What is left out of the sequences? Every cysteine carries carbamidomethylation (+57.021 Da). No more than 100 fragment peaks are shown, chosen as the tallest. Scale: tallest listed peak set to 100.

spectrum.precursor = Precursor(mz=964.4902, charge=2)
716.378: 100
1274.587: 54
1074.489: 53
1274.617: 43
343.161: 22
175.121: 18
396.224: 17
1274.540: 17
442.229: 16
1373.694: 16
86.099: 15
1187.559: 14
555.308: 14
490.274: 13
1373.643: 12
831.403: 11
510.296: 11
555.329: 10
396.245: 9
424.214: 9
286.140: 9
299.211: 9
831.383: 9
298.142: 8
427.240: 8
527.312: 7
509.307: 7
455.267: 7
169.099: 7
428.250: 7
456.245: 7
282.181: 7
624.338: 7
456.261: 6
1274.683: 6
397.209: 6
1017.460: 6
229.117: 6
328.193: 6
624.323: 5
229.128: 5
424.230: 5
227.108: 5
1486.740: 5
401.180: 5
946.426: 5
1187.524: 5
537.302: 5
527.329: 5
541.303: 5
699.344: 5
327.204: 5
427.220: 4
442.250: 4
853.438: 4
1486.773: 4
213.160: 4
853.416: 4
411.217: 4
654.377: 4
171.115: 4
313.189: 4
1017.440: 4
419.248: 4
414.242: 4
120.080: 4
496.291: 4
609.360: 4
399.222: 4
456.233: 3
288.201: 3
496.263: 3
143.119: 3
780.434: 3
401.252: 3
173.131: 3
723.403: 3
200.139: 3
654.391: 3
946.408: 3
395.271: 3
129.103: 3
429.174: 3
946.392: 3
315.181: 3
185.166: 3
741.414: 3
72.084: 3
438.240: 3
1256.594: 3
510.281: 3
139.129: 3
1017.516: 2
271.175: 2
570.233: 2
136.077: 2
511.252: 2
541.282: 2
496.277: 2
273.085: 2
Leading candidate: VGGLDLVSIGADDPEAMLR (prob. 99%)
Chemical formula: C82H138N22O29S
Bond coverage: 14 of 18
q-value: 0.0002
Order taken from the database: V1-L4, P14-E15
Marked peaks: 175.121 -> y1 | 288.201 -> y2 | 419.248 -> y3 | 490.274 -> y4 | 716.378 -> y6 | 831.403 -> y7 | 946.426 -> y8 | 1017.460 -> y9 | 1074.489 -> y10 | 1187.559 -> y11 | 1274.617 -> y12 | 1373.694 -> y13 | 1486.773 -> y14 | 327.204 -> b4 | 442.229 -> b5 | 555.308 -> b6 | 654.377 -> b7 | 741.414 -> b8 | 271.175 -> y2-NH3 | 699.344 -> y6-NH3 | 1256.594 -> y12-H2O | 424.214 -> b5-H2O | 537.302 -> b6-H2O | 723.403 -> b8-H2O | 129.103 -> a2 | 185.166 -> LV-CO internal | 213.160 -> LV internal | 229.117 -> LD internal | 286.140 -> GLD internal | 298.142 -> PEA internal | 343.161 -> GGLD internal | 399.222 -> GLDL internal | 86.099 -> imm(L/I)

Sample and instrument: The biological material was derived from Streptomyces globisporus. Experimental condition: material: mycelium; setting: rhizosphere isolate of wild medicinal plants; medium: ISP-4 broth; time: 3 days growth; extract: intracellular proteins, tryptic digest. The proteins underwent trypsin digestion. The measurements were made on TripleTOF 5600.